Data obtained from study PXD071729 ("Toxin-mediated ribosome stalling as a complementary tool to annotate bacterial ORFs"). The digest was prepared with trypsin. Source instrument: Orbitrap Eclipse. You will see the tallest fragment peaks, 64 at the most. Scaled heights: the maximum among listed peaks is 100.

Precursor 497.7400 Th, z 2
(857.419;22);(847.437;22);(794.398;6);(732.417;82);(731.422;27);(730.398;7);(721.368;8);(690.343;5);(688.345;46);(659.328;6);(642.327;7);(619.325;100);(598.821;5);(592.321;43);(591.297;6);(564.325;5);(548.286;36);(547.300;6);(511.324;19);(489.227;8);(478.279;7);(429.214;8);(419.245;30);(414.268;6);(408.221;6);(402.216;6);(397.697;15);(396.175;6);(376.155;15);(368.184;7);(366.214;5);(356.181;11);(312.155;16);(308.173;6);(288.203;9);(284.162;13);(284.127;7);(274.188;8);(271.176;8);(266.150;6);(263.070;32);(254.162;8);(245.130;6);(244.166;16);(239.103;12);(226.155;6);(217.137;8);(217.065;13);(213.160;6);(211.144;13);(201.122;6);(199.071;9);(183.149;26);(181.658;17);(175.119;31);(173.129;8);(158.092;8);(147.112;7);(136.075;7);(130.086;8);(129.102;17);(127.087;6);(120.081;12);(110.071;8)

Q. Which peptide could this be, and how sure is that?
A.
  M[Oxidation]DLAEMLR 0.99

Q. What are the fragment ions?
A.
| m/z | ion |
|---|---|
| 158.09 | y1-NH3 |
| 175.12 | y1 |
| 199.07 | b2-CH4SO |
| 217.14 | internal ML-CO |
| 245.13 | internal ML |
| 263.07 | b2 |
| 271.18 | y2-NH3 |
| 288.20 | y2 |
| 312.16 | b3-CH4SO |
| 376.16 | b3 |
| 402.22 | y3-NH3 |
| 419.25 | y3 |
| 489.23 | prec-NH3 2+ |
| 548.29 | y4 |
| 619.33 | y5 |
| 847.44 | y7 |